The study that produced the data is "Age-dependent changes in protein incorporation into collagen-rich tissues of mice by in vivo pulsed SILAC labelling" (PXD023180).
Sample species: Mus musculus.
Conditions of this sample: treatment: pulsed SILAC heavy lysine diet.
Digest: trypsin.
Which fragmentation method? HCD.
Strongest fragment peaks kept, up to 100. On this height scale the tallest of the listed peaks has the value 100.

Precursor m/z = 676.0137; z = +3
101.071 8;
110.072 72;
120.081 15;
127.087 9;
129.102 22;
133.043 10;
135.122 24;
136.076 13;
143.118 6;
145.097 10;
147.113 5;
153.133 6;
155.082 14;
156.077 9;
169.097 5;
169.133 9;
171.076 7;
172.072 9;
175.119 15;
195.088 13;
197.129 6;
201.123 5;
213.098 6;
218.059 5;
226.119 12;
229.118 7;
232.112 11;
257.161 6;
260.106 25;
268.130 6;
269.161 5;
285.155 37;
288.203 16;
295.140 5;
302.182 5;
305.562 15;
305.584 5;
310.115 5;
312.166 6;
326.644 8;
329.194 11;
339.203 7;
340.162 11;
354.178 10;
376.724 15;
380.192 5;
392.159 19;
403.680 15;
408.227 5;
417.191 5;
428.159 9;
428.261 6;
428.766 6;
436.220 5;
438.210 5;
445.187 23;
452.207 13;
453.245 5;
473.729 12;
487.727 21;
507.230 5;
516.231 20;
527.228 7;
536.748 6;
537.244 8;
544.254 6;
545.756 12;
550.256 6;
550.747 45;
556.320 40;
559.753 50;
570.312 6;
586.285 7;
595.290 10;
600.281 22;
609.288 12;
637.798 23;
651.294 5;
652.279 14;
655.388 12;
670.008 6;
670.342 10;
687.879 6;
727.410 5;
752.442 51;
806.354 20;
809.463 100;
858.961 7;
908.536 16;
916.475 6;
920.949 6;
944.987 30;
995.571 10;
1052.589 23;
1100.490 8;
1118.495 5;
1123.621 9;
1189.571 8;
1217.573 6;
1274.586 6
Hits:
  HGN[Deamidated]RGEPGPAGSVGPVGAVGPR (prob. 99%)
Elemental formula: C85H136N30O28; Precursor error: +2.6 ppm; Matched intensity: 65%; Bond coverage: 16 of 21; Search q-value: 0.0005; Precursor neutral mass: 2025.019 Da
Annotated peaks: 809.463 (y9), 110.072 (Imm-H), 752.442 (y8), 559.753 (b12^2), 550.747 (b12-H2O^2), 556.320 (y6), 285.155 (internal-GAVG), 944.987 (y21^2), 637.798 (b14^2), 1052.589 (y12), 600.281 (b13-H2O^2), 487.727 (b10^2), 806.354 (b8), 516.231 (b11^2), 908.536 (y10), 376.724 (y8^2), 175.119 (y1), 403.680 (b8^2), 155.082 (internal-PG), 652.279 (b6), 195.088 (b2), 452.207 (b9^2), 655.388 (y7), 226.119 (internal-GPA), 609.288 (b13^2), 329.194 (y3), 995.571 (y11), 670.342 (precursor-NH3^3), 127.087 (internal-PG-CO), 1123.621 (y13), 169.133 (internal-PV-CO), 1189.571 (a13), 326.644 (b6^2), 1100.490 (b12-H2O), 858.961 (y19^2), 428.261 (y4), 916.475 (y20^2), 687.879 (y16^2), 1274.586 (b14), 1217.573 (b13), 312.166 (y3-NH3), 670.008 (precursor-H2O^3), 197.129 (internal-PV), 169.097 (internal-PA), 1118.495 (b12), 380.192 (internal-PGPAG), 310.115 (b3), 507.230 (b11-H2O^2)